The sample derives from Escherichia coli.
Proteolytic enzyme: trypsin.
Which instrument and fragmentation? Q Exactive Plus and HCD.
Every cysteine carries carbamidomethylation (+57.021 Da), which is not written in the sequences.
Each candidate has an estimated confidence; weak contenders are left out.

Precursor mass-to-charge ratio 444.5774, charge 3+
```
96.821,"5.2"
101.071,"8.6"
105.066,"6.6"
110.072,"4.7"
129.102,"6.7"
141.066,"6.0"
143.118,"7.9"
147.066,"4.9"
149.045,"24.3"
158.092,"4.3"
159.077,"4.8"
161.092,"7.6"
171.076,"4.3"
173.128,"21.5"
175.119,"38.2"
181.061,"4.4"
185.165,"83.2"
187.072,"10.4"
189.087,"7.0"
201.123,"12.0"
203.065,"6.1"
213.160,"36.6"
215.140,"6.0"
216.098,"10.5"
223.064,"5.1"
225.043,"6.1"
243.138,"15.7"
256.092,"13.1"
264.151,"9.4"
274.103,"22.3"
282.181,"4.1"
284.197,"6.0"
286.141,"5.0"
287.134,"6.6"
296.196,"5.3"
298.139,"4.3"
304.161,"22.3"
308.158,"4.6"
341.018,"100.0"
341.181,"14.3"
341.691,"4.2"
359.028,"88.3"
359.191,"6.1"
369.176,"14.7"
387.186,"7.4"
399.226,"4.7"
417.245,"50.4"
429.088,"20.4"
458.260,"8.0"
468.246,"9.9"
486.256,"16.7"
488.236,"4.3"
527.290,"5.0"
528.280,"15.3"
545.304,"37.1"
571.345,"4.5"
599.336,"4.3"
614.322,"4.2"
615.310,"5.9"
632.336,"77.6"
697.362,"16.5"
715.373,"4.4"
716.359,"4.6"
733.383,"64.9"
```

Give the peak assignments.
175.119 y1+ +R | 304.161 y2+ +E | 417.245 y3+ +L | 545.304 y4+ +Q | 632.336 y5+ +S | 733.383 y6+ +T | 213.160 b2+ +LV | 284.197 b3+ +A | 399.226 b4+ +D | 486.256 b5+ +S | 599.336 b6+ +I | 158.092 y1-NH3+ | 287.134 y2-NH3+ | 527.290 y4-H2O+ | 528.280 y4-NH3+ | 264.151 y4-H2O++ | 614.322 y5-H2O+ | 615.310 y5-NH3+ | 308.158 y5-NH3++ | 715.373 y6-H2O+ | 716.359 y6-NH3+ | 468.246 b5-H2O+ | 185.165 a2+ | 458.260 a5+ | 571.345 a6+ | 159.077 internal AD-CO | 161.092 internal TS-CO | 171.076 internal TS-H2O | 173.128 internal SI-CO | 187.072 internal AD | 189.087 internal TS | 201.123 internal SI | 203.065 internal DS | 215.140 internal IT | 216.098 internal SQ | 256.092 internal ADS-H2O | 274.103 internal ADS | 286.141 internal VAD | 387.186 internal ADSI | 101.071 imm(Q)

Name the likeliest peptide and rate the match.
LVADSITSQLER (99%)